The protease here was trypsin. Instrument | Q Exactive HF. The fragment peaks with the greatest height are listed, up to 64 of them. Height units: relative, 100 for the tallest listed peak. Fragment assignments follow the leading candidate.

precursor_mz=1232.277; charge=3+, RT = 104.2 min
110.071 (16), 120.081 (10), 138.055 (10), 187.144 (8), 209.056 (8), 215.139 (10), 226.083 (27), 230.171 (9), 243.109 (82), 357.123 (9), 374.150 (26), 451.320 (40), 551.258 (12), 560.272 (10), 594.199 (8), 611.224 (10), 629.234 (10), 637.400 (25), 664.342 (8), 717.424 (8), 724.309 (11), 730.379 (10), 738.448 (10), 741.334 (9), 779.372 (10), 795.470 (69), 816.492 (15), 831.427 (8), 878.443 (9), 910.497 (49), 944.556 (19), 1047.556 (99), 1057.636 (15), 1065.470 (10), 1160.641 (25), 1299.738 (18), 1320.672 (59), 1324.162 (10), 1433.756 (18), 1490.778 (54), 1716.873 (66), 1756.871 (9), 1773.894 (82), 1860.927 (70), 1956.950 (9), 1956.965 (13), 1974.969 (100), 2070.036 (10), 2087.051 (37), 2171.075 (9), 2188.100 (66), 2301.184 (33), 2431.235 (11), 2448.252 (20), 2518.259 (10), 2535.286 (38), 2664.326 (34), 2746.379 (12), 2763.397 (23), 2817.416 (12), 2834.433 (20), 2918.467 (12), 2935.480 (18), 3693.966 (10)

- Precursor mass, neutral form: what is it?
  3693.809 Da, the result of (m/z minus 1.00728) times 3.

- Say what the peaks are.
  110.071: immonium H; 120.081: immonium F; 187.144: internal TL-28; 215.139: internal TL; 226.083: b2-17; 243.109: b2; 357.123: b3-17; 374.150: b3; 451.320: y1; 629.234: b6-17; 637.400: y2; 738.448: y3; 741.334: b7-18; 795.470: y4; 878.443: y13-18(2+); 910.497: y5; 1047.556: y6; 1160.641: y7; 1320.672: y8; 1324.162: y21-18(2+); 1433.756: y9; 1490.778: y10; 1716.873: y12; 1756.871: y13-17; 1773.894: y13; 1860.927: y14; 1956.950: y15-18; 1974.969: y15; 2070.036: y16-18; 2171.075: y17-18; 2431.235: y19-18; 2518.259: y20-18; 2746.379: y22-18; 2817.416: y23-18; 2918.467: y24-18

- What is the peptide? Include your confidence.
  NQMNGTLTAVESFLTINSGPEGLC[+57.0215]IHDGTWK[+304.2071]
Estimated probability: 0.99

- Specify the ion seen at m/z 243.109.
  What appears at m/z 243.109 is b2, namely the first 2 residues (NQ), charge 1+.

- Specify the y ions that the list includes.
  y1, y2, y3, y4, y5, y6, y7, y8, y9, y10, y12, y13, y14 and y15.

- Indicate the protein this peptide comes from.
  Saccharopine dehydrogenase-like oxidoreductase (Sccpdh, Q6AY30), residues 168 to 198.